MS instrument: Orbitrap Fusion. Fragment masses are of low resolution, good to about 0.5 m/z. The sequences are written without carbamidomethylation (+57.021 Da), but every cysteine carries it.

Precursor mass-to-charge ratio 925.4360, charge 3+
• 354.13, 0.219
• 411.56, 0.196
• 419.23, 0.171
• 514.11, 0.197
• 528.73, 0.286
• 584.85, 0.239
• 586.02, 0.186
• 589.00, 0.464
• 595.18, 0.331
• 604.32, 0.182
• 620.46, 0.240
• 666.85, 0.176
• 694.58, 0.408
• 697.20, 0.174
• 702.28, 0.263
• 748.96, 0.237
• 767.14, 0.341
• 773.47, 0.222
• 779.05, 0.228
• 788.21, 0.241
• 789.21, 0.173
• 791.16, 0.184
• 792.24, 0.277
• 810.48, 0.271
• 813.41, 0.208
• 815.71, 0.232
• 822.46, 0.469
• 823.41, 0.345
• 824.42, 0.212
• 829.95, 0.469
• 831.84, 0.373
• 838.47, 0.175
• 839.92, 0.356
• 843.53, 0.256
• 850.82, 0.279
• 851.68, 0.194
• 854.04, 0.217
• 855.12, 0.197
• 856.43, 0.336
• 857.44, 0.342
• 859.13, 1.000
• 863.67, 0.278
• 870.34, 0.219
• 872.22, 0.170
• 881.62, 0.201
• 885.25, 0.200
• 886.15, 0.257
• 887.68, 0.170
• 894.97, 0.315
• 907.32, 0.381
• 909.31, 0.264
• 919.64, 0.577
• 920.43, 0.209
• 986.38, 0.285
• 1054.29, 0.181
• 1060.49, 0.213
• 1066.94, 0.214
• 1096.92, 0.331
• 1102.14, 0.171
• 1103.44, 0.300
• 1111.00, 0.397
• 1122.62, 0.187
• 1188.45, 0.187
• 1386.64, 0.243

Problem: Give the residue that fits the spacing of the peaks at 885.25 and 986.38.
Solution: The interval measures 101.13 and matches threonine (T), residue mass 101.05.

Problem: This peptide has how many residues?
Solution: 24 amino acid residues.

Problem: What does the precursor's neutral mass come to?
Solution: 2773.286 Da = 3 × (m/z − 1.00728).

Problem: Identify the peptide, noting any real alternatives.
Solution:
#1 R[Label:13C(6)15N(4)]K[Label:13C(6)15N(2)]DTTSDK[Label:13C(6)15N(2)]DDSLGSQQTNEQCAQK[Label:13C(6)15N(2)] - 0.99

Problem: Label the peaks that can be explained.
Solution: 354.13 [y_3], 514.11 [y_4], 885.25 [y_7], 986.38 [y_8], 1386.64 [y_12], 909.31 [y_16++], 870.34 [y_23+++], 620.46 [b_5], 822.46 [b_7], 1188.45 [b_10], 595.18 [b_10++], 767.14 [b_14++], 894.97 [b_16++], 1066.94 [b_19++], 886.15 [b_16-H2O++], 919.64 [p-H2O+++]

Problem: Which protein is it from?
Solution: Nuclear autoantigen Sp-100 (SP100, P23497), residues 218 to 241.

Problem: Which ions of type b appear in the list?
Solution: b5, b7, b10, b14, b16 and b19.

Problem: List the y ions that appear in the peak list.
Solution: y3, y4, y7, y8, y12, y16 and y23.

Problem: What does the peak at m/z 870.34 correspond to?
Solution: The ion at m/z 870.34 is y_23+++, corresponding to the last 23 residues (KDTTSDKDDSLGSQQTNEQCAQK), charge 3+.